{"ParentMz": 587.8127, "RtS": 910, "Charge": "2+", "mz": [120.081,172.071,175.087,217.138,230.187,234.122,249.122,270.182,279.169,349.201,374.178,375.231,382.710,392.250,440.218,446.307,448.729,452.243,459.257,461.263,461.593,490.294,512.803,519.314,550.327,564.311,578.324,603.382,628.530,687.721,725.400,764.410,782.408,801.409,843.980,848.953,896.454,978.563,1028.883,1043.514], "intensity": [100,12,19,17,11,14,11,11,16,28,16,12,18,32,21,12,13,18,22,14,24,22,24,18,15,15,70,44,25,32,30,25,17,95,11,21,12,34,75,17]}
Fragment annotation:
120.081	F immonium
279.169	y2
392.250	b1
550.327	a2
578.324	b2
725.400	b3
764.410	b4-H2O
782.408	b4
896.454	b5
1043.514	b6
Matches:
  [+304.2071]-SWFGNFI | near certain, 98%
Error: -3.0 ppm | Matched intensity: 32% | Cleavages seen: 6 of 6 | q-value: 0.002 | Measured neutral mass: 1173.611 Da

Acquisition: This one is from Homo sapiens. Sample conditions: run type: fraction series; material: spinal cord tissue; extract: high-pH reversed-phase peptide fraction; fraction: 23. Cleaved with trypsin. Acquisition details: instrument Orbitrap Astral, fragmentation HCD.